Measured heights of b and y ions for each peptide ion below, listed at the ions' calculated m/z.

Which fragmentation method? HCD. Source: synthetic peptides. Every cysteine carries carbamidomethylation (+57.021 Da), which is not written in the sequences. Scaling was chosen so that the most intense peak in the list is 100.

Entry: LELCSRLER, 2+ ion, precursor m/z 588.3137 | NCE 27
<pre>
- 175.12/53.7 = y1
- 243.13/31.5 = b2
- 304.16/3.8 = y2
- 330.69/3.2 = y5++
- 356.22/5.3 = b3
- 410.71/2.6 = y6++
- 417.25/5.0 = y3
- 467.25/100.0 = y7++
- 501.26/1.7 = b8++
- 516.25/1.8 = b4
- 531.77/7.6 = y8++
- 660.38/1.5 = y5
- 759.38/5.9 = b6
- 820.41/2.0 = y6
- 872.47/2.6 = b7
- 933.49/2.3 = y7
- 1001.51/38.8 = b8
</pre>

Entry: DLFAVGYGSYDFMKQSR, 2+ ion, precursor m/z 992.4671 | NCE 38
<pre>
- 175.12/11.0 = y1
- 229.12/89.3 = b2
- 262.15/10.2 = y2
- 376.19/100.0 = b3
- 390.21/14.1 = y3
- 447.22/32.3 = b4
- 518.30/16.4 = y4
- 537.76/1.8 = y8++
- 546.29/1.8 = b5
- 603.31/1.6 = b6
- 609.78/4.1 = y10++
- 649.35/14.5 = y5
- 691.31/1.6 = y11++
- 719.82/3.7 = y12++
- 796.41/76.3 = y6
- 911.44/18.1 = y7
- 1074.50/12.7 = y8
- 1161.54/12.6 = y9
- 1218.56/45.6 = y10
- 1381.62/14.1 = y11
- 1438.64/50.8 = y12
- 1537.71/11.0 = y13
- 1608.75/6.5 = y14
</pre>

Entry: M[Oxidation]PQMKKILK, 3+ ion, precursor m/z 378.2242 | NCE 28
<pre>
- 147.11/59.9 = y1
- 251.19/13.3 = y4++
- 260.20/35.7 = y2
- 315.24/4.0 = y5++
- 373.15/4.7 = b3
- 373.28/35.3 = y3
- 380.76/17.9 = y6++
- 437.24/3.0 = b7++
- 444.79/7.7 = y7++
- 493.31/100.0 = y8++
- 501.38/23.9 = y4
- 504.19/3.0 = b4
- 629.47/7.5 = y5
- 760.51/16.7 = y6
- 888.57/5.0 = y7
</pre>

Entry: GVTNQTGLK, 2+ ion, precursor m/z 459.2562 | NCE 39
<pre>
- 147.11/100.0 = y1
- 157.10/67.9 = b2
- 258.14/15.8 = b3
- 260.20/24.8 = y2
- 317.22/65.2 = y3
- 418.27/85.3 = y4
- 546.32/26.1 = y5
- 660.37/49.0 = y6
- 761.42/96.3 = y7
- 771.40/10.1 = b8
</pre>

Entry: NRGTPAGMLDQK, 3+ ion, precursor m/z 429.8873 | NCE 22
<pre>
- 147.11/8.0 = y1
- 215.11/3.4 = b4++
- 252.14/6.0 = y4++
- 263.64/35.4 = b5++
- 275.17/18.3 = y2
- 299.16/17.9 = b6++
- 317.67/6.3 = y5++
- 327.67/8.3 = b7++
- 328.17/12.8 = b3
- 346.18/3.9 = y6++
- 390.20/21.7 = y3
- 393.19/5.4 = b8++
- 429.22/60.7 = b4
- 430.22/100.0 = y8++
- 503.28/54.2 = y4
- 526.27/1.3 = b5
- 597.31/42.5 = b6
- 634.32/11.1 = y5
- 654.33/32.8 = b7
- 691.34/45.5 = y6
- 762.38/8.2 = y7
- 785.37/6.9 = b8
- 859.43/1.3 = y8
</pre>

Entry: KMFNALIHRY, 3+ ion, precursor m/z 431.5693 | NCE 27
<pre>
- 182.08/13.4 = y1
- 238.12/14.5 = y3++
- 260.14/1.6 = b2
- 261.13/1.6 = b4++
- 294.67/13.4 = y4++
- 296.65/1.7 = b5++
- 338.18/15.4 = y2
- 351.21/4.4 = y5++
- 353.19/0.6 = b6++
- 386.73/3.7 = y6++
- 443.75/6.9 = y7++
- 475.24/91.9 = y3
- 478.26/1.2 = b8++
- 517.28/25.3 = y8++
- 521.25/9.5 = b4
- 556.31/0.4 = b9++
- 582.80/33.2 = y9++
- 588.33/100.0 = y4
- 592.29/39.6 = b5
- 701.41/19.3 = y5
- 705.38/17.9 = b6
- 772.45/10.6 = y6
- 818.46/1.2 = b7
- 886.49/11.9 = y7
- 1033.56/2.6 = y8
</pre>

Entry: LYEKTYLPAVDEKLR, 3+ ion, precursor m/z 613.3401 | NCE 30
<pre>
- 175.12/9.9 = y1
- 208.65/0.9 = y3++
- 273.17/4.8 = y4++
- 277.15/20.4 = b2
- 288.20/5.2 = y2
- 330.69/7.8 = y5++
- 380.22/15.4 = y6++
- 399.71/2.0 = b6++
- 406.20/5.9 = b3
- 415.74/4.4 = y7++
- 416.30/11.0 = y3
- 456.25/3.1 = b7++
- 464.27/100.0 = y8++
- 504.77/6.4 = b8++
- 520.81/8.2 = y9++
- 534.29/5.4 = b4
- 540.29/2.3 = b9++
- 545.34/22.8 = y4
- 589.83/0.4 = b10++
- 602.34/3.4 = y10++
- 635.34/11.7 = b5
- 652.86/6.5 = y11++
- 660.37/56.9 = y5
- 716.91/12.3 = y12++
- 759.44/37.3 = y6
- 781.43/12.3 = y13++
- 798.40/19.1 = b6
- 830.47/28.0 = y7
- 862.96/5.0 = y14++
- 911.49/26.8 = b7
- 927.53/72.0 = y8
- 1040.61/4.3 = y9
- 1079.58/8.0 = b9
- 1178.65/0.6 = b10
- 1203.67/3.3 = y10
- 1293.67/0.7 = b11
- 1304.72/3.6 = y11
</pre>

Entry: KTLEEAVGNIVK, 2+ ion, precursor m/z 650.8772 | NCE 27
<pre>
- 147.11/45.0 = y1
- 230.15/25.7 = b2
- 246.18/44.3 = y2
- 343.23/10.7 = b3
- 359.27/7.1 = y3
- 471.75/13.1 = b9++
- 472.28/15.0 = b4
- 473.31/5.2 = y4
- 528.29/17.7 = b10++
- 530.33/43.6 = y5
- 536.31/2.6 = y10++
- 577.82/4.8 = b11++
- 586.83/3.7 = y11++
- 601.32/15.0 = b5
- 629.40/31.4 = y6
- 672.36/18.3 = b6
- 700.44/44.9 = y7
- 771.42/31.4 = b7
- 828.45/6.2 = b8
- 829.48/54.5 = y8
- 942.49/49.5 = b9
- 958.52/63.0 = y9
- 1055.57/66.4 = b10
- 1071.60/89.9 = y10
- 1154.64/52.3 = b11
- 1172.65/100.0 = y11
</pre>

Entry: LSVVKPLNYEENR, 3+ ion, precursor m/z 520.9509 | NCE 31
<pre>
- 175.12/10.9 = y1
- 201.12/100.0 = b2
- 289.16/7.2 = y2
- 300.19/3.6 = b3
- 399.26/3.2 = b4
- 418.20/12.7 = y3
- 517.75/22.6 = y8++
- 547.25/22.7 = y4
- 581.80/62.3 = y9++
- 631.33/26.8 = y10++
- 680.86/35.2 = y11++
- 710.31/16.3 = y5
- 724.38/95.3 = y12++
- 824.35/11.1 = y6
- 1034.49/95.4 = y8
- 1162.59/7.3 = y9
</pre>

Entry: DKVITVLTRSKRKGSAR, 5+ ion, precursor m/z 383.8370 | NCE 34
<pre>
- 175.12/20.2 = y1
- 244.13/10.7 = b2
- 246.16/0.9 = y2
- 259.66/1.6 = y5++
- 279.17/1.4 = b5++
- 333.19/0.8 = y3
- 337.71/0.8 = y6++
- 343.20/19.4 = b3
- 349.22/1.0 = y9+++
- 382.90/20.4 = y10+++
- 390.21/5.0 = y4
- 401.75/1.7 = y7++
- 414.59/3.7 = b11+++
- 420.59/100.0 = y11+++
- 445.27/5.0 = y8++
- 453.62/63.7 = y12+++
- 456.28/8.6 = b4
- 487.30/50.2 = y13+++
- 518.30/6.8 = y5
- 524.99/2.9 = y14+++
- 557.33/5.3 = b5
- 557.33/5.3 = b10++
- 630.39/1.6 = y11++
</pre>

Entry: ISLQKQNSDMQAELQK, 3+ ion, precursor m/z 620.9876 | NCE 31
<pre>
- 147.11/40.8 = y1
- 201.12/99.7 = b2
- 259.15/3.9 = y4++
- 275.17/37.8 = y2
- 294.67/1.4 = y5++
- 314.21/2.6 = b3
- 358.70/2.1 = y6++
- 388.26/53.6 = y3
- 406.73/2.2 = b7++
- 424.22/8.2 = y7++
- 442.27/7.2 = b4
- 450.25/4.1 = b8++
- 481.73/4.1 = y8++
- 507.76/23.8 = b9++
- 517.30/41.9 = y4
- 525.25/2.3 = y9++
- 570.36/2.3 = b5
- 588.34/100.0 = y5
- 672.83/2.3 = b12++
- 710.35/58.1 = y12++
- 716.39/54.9 = y6
- 737.35/2.2 = b13++
- 774.38/22.9 = y13++
- 812.46/8.7 = b7
- 830.92/47.4 = y14++
- 847.43/45.5 = y7
- 857.93/6.3 = b15++
- 874.44/99.3 = y15++
- 899.49/7.8 = b8
- 962.46/27.8 = y8
- 1014.52/19.1 = b9
- 1049.49/19.8 = y9
- 1145.56/7.4 = b10
- 1163.54/20.8 = y10
- 1291.59/19.8 = y11
- 1419.69/9.4 = y12
- 1473.70/1.8 = b13
</pre>